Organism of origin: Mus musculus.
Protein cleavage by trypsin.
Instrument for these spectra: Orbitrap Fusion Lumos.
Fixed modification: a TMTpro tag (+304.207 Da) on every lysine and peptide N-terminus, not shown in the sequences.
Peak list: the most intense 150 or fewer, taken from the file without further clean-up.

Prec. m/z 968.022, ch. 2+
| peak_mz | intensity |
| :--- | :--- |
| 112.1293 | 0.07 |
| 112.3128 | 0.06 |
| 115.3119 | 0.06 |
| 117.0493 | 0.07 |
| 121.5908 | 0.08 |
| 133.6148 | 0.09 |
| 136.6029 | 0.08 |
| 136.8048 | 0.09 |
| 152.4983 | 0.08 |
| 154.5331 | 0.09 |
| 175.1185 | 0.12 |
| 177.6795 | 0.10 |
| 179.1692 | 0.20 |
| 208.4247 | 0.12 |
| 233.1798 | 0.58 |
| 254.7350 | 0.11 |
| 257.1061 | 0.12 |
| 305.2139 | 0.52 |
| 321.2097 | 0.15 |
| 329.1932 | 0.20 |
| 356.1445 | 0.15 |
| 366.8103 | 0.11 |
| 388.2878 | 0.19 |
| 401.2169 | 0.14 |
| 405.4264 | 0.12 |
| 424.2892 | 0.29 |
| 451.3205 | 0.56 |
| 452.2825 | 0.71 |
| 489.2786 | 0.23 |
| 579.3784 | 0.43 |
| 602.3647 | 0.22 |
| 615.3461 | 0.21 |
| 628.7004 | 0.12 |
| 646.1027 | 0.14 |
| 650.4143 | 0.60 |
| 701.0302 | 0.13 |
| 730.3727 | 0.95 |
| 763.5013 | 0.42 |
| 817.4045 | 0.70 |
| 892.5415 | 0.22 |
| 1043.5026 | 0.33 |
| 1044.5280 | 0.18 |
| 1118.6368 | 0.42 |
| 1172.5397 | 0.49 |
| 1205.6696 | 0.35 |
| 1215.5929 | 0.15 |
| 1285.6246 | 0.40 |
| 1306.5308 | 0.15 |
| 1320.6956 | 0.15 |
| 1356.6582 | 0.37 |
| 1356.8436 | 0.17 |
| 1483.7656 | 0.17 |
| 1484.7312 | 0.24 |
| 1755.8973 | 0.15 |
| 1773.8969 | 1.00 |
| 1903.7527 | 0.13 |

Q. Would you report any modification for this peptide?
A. Yes, the peptide carries deamidation on N3.

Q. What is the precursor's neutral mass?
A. Taking the proton mass 1.00728 off the m/z and then multiplying by 2 gives 1934.029 Da.

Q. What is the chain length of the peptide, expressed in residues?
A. It contains 11 residues.

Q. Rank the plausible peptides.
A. FYN(+0.98)SPEELAQK (99%)

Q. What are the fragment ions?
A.
| m/z | ion |
|---|---|
| 305.2139 | intact tag |
| 356.1445 | PEE internal |
| 424.2892 | a1 |
| 451.3205 | y1 |
| 452.2825 | b1 |
| 579.3784 | y2 |
| 615.3461 | b2 |
| 650.4143 | y3 |
| 730.3727 | b3 |
| 763.5013 | y4 |
| 817.4045 | b4 |
| 892.5415 | y5 |
| 1043.5026 | b6 |
| 1118.6368 | y7 |
| 1172.5397 | b7 |
| 1205.6696 | y8 |
| 1285.6246 | b8 |
| 1320.6956 | y9 |
| 1356.6582 | b9 |
| 1483.7656 | y10 |
| 1484.7312 | b10 |

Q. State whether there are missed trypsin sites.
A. No missed sites.